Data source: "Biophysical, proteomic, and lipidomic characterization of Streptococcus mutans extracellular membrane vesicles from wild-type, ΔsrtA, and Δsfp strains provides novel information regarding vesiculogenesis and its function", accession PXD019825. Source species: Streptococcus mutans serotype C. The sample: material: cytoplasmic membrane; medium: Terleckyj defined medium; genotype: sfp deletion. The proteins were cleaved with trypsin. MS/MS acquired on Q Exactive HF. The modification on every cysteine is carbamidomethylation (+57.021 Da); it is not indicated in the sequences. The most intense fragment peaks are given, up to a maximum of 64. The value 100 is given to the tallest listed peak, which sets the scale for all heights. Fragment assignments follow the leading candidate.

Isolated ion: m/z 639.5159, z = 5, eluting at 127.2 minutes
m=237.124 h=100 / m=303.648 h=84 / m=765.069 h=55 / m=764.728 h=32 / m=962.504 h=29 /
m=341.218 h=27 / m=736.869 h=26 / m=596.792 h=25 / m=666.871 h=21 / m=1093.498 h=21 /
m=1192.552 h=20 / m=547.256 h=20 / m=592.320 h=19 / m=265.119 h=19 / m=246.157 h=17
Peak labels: y3 (341.218) | b10^2 (547.256) | y5 (592.320) | b11^2 (596.792) | y9 (962.504) | b10 (1093.498)
Best candidate: SIHGHPTFSEVMYEAFADVLGEAIHNPPK, probability 0.60